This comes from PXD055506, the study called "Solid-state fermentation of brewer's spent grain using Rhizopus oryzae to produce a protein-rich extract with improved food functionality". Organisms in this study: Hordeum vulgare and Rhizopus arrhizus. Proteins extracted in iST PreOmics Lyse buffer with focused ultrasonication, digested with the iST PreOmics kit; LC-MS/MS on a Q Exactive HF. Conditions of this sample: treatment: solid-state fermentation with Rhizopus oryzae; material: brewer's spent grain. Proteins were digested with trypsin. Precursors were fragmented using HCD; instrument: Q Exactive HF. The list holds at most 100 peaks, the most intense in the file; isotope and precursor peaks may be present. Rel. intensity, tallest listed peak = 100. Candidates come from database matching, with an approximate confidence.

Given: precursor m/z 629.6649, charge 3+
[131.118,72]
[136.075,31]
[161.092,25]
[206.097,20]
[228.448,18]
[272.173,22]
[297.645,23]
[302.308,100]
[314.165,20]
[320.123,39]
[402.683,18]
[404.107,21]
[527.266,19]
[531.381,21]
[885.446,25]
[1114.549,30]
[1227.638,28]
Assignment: LQGDFVLSAAYAHELPR
Certainty: 0.90
Theoretical neutral mass: 1885.9686 Da; Precursor mass error: +2.2 ppm; Explained intensity: 33%; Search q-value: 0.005
Peak labels: 136.075 -> imm(Y), 272.173 -> y(2), 320.123 -> int. GDF, 885.446 -> y(7), 1114.549 -> y(10), 1227.638 -> y(11)